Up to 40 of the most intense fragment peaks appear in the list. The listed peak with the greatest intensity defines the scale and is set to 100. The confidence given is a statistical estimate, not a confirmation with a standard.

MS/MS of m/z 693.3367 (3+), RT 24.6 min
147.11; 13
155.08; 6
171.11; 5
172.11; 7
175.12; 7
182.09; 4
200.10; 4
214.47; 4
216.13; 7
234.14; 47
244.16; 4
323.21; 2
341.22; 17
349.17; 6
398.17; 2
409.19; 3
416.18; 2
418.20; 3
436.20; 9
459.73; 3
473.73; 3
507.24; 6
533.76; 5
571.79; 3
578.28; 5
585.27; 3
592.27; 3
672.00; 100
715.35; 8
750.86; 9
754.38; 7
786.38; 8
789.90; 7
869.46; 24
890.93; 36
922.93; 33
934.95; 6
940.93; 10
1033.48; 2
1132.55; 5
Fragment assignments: 147.11 y1 +K | 234.14 y2 +S | 349.17 y3 +D | 436.20 y4 +S | 507.24 y5 +A | 578.28 y6 +A | 1132.55 y12 | 473.73 b8^2+ | 571.79 b10^2+ +PV | 715.35 b13^2+ +SEA | 750.86 b14^2+ +A | 786.38 b15^2+ +A | 922.93 b18^2+ +ASD | 216.13 y2-H2O | 418.20 y4-H2O | 672.00 p-CH4SO^3+
Rank 1: RM(+15.99)RPSSNTPVSEAAAASDSK
Estimated probability: 0.90
PTMs: oxidation on M2
Molecular formula: C82H140N28O33S
Monoisotopic mass: 2076.9858 Da
Cleavages seen: 9 of 19
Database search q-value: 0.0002

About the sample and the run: Sample origin: Mus musculus. Experimental condition: material: nuclear extract; extract: GFP-trap immunoprecipitate. The proteins underwent trypsin digestion. The measurements used Q Exactive HF-X as the mass spectrometer and HCD for fragmentation.